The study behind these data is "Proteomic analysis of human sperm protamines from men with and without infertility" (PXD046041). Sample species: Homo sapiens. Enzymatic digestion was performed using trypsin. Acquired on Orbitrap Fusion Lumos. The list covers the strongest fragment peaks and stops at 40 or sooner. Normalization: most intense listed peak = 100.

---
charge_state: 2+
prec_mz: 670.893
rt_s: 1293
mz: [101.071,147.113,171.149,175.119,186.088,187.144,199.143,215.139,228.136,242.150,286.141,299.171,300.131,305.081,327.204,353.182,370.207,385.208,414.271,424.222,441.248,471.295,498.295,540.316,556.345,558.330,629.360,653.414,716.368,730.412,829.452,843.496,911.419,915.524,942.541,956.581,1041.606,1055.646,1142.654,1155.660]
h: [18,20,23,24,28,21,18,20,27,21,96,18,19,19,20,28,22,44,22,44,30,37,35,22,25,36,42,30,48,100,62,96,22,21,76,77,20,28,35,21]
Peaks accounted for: y1 +K at 147.113, y4 +PAV at 414.271, y5 +G at 471.295, y6 +S at 558.330, y7 +A at 629.360, y8 +T at 730.412, y9 +L at 843.496, y10 +L at 956.581, y11 +V at 1055.646, b3 +ADV at 286.141, b4 +V at 385.208, b5 +L at 498.295, y6-18 at 540.316, VV-28 internal at 171.149, LT-28 internal at 187.144, VV internal at 199.143, LT internal at 215.139
Plausible peptides: {"ADVVLLTASGPAVK": 0.99}
PTMs: none
Calculated mass: 1339.7711 Da
Bond coverage: 9 of 13
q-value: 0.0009
From protein: L-amino-acid oxidase (IL4I1, Q96RQ9)
Position in protein: 315-328
Species: Homo sapiens
Precursor neutral mass: 1339.771 Da
Order not fixed by the main ion series: A1-V3, P11-V13